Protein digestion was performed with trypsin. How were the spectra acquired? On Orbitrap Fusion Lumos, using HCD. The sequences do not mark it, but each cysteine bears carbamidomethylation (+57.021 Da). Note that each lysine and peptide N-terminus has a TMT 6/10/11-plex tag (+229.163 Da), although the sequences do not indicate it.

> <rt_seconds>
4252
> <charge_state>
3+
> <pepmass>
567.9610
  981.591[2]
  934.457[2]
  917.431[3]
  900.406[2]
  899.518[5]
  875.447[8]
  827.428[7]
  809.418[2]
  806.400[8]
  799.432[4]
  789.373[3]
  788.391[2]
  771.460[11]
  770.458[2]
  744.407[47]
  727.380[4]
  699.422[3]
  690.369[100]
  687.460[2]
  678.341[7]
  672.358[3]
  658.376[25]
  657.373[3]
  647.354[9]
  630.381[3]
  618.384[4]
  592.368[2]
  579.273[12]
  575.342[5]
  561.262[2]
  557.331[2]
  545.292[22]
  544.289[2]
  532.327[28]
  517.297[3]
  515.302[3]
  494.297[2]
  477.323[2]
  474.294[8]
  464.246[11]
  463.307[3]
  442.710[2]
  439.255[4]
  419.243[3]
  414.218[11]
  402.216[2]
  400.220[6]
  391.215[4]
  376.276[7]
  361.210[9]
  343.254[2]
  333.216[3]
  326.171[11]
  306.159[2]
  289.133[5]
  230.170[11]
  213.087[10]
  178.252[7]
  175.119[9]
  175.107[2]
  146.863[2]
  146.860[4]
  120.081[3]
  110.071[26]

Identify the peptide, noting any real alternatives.
MLTDHMPDILMR
Reliability: 99%

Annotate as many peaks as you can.
y_1 175.119
y_2 306.159
y_3 419.243
y_4 532.327
y_5 647.354
y_6 744.407
y_7 875.447
b_1 361.210
b_2 474.294
b_3 575.342
b_4 690.369
b_5 827.428
b_5²⁺ 414.218
y_2-NH3 289.133
y_3-NH3 402.216
y_4-NH3 515.302
y_6-NH3 727.380
b_3-H2O 557.331
b_4-H2O 672.358
b_5-H2O 809.418
a_1 333.216
a_5 799.432
int(PD) 213.087
int(PDI) 326.171
int(PDIL) 439.255
immonium H 110.071
whole tag 230.170

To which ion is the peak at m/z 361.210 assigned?
m/z: 361.210 | Ion: b_1 | Description: the first residue (M), charge 1+

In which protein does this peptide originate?
Diacylglycerol lipase-beta (DAGLB, Q8NCG7, Homo sapiens), residues 635 to 646; the same sequence is also encoded elsewhere (other genes: 1).